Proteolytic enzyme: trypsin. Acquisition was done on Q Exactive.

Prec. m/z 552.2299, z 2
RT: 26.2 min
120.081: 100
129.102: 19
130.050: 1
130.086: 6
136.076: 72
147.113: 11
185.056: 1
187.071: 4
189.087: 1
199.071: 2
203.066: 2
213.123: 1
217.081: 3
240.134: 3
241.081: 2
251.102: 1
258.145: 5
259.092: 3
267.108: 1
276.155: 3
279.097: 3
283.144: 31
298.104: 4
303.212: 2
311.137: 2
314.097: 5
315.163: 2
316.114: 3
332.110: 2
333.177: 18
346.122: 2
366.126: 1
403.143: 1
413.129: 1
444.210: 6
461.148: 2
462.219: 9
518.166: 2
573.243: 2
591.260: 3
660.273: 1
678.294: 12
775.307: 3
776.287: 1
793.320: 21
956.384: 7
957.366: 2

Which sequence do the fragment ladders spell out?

Precursor neutral mass is 1102.445 Da (m/z 552.2299, charge state 2+).

y ions in order from the C-terminus, measured from water plus a proton (19.018):
y1 147.113: +128.095 = K
y2 276.155: +129.042 = E
y3 333.177: +57.022 = G
y4 462.219: +129.042 = E
y5 591.260: +129.041 = E
y6 678.294: +87.034 = S
y7 793.320: +115.026 = D
y8 956.384: +163.064 = Y
End of the y ladder to MH+: 147.07 = F

Assigned peptide FYDSEEGEK, theoretical mass 1102.445 Da.

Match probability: 99%
Annotated peaks:
| m/z | ion |
|---|---|
| 120.081 | immonium F |
| 129.102 | y1-H2O |
| 130.086 | y1-NH3 |
| 136.076 | immonium Y |
| 147.113 | y1 |
| 185.056 | DS-H2O internal |
| 187.071 | EG internal |
| 189.087 | SE-CO internal |
| 199.071 | SE-H2O internal |
| 203.066 | DS internal |
| 217.081 | SE internal |
| 241.081 | EE-H2O internal |
| 251.102 | YD-CO internal |
| 258.145 | y2-H2O |
| 259.092 | EE internal |
| 276.155 | y2 |
| 279.097 | YD internal |
| 283.144 | a2 |
| 298.104 | EEG-H2O internal |
| 311.137 | b2 |
| 314.097 | DSE-H2O internal |
| 315.163 | y3-H2O |
| 316.114 | EEG internal |
| 332.110 | DSE internal |
| 333.177 | y3 |
| 346.122 | SEE internal |
| 366.126 | YDS internal |
| 403.143 | SEEG internal |
| 444.210 | y4-H2O |
| 461.148 | DSEE internal |
| 462.219 | y4 |
| 591.260 | y5 |
| 678.294 | y6 |
| 775.307 | y7-H2O |
| 776.287 | y7-NH3 |
| 793.320 | y7 |
| 956.384 | y8 |